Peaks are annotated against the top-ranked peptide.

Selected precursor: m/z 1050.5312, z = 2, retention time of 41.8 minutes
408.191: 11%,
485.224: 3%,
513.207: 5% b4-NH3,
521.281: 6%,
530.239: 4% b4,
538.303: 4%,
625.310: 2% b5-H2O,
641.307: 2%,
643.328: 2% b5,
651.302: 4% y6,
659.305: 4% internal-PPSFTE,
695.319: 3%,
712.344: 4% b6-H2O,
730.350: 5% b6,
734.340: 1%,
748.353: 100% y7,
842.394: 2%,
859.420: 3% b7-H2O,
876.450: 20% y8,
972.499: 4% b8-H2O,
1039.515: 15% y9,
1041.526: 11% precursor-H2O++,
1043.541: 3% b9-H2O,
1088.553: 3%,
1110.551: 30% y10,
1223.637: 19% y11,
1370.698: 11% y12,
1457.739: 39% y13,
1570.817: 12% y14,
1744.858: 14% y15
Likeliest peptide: QVQC(+71.04)ISFIAYKPPSFTEA
Est. probability: 85%
Other possibilities: none close
PTMs: propionamide on C4
Molecular formula: C97H146N22O28S
Precursor mass error: +3.8 ppm
Explained intensity: 90%
Measured neutral mass: 2099.048 Da
Order not fixed by the main ion series: Q1-Q3, P13-A18

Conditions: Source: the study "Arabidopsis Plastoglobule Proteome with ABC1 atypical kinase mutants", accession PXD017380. The biological material was derived from Arabidopsis thaliana. Sample details: strain: Col-0; time: 2.5 weeks growth; medium: soil, 16 hour photoperiod. Digestion enzyme: trypsin. Data acquired on Q Exactive.